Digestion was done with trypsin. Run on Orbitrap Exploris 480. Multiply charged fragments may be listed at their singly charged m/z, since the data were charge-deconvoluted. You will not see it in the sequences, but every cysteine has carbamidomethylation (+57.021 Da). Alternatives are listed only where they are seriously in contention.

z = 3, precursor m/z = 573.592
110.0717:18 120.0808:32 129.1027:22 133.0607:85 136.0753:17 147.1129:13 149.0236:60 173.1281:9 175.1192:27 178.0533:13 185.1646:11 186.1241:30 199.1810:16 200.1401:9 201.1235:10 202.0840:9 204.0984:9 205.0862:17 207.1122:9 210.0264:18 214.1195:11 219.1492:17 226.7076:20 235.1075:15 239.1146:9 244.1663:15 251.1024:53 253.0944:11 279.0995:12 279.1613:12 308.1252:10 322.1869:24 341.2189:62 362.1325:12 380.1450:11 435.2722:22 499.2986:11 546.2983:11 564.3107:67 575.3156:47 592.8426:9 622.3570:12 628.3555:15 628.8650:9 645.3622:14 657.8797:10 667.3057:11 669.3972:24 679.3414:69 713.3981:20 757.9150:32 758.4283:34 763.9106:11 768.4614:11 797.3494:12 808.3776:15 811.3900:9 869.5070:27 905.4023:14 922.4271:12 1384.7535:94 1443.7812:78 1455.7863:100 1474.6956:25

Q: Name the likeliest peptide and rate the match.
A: NVDHTTENEDELFR, 0.99

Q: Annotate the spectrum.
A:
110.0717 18 imm(H)
120.0808 32 imm(F)
129.1027 22 ?
133.0607 85 ?
136.0753 17 ?
147.1129 13 ?
149.0236 60 ?
173.1281 9 ?
175.1192 27 y1
178.0533 13 ?
185.1646 11 ?
186.1241 30 a2
199.1810 16 ?
200.1401 9 ?
201.1235 10 ?
202.0840 9 ?
204.0984 9 ?
205.0862 17 ?
207.1122 9 ?
210.0264 18 ?
214.1195 11 b2
219.1492 17 ?
226.7076 20 ?
235.1075 15 ?
239.1146 9 ?
244.1663 15 ?
251.1024 53 ?
253.0944 11 ?
279.0995 12 ?
279.1613 12 ?
308.1252 10 ?
322.1869 24 y2
341.2189 62 ?
362.1325 12 ?
380.1450 11 ?
435.2722 22 y3
499.2986 11 ?
546.2983 11 y4-H2O
564.3107 67 y4
575.3156 47 ?
592.8426 9 ?
622.3570 12 ?
628.3555 15 ?
628.8650 9 ?
645.3622 14 ?
657.8797 10 ?
667.3057 11 ?
669.3972 24 ?
679.3414 69 y5
713.3981 20 ?
757.9150 32 ?
758.4283 34 ?
763.9106 11 ?
768.4614 11 ?
797.3494 12 b7
808.3776 15 y6
811.3900 9 ?
869.5070 27 ?
905.4023 14 y7-NH3
922.4271 12 y7
1384.7535 94 ?
1443.7812 78 ?
1455.7863 100 ?
1474.6956 25 ?

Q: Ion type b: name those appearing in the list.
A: b2 and b7.

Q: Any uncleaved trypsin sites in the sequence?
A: None were missed.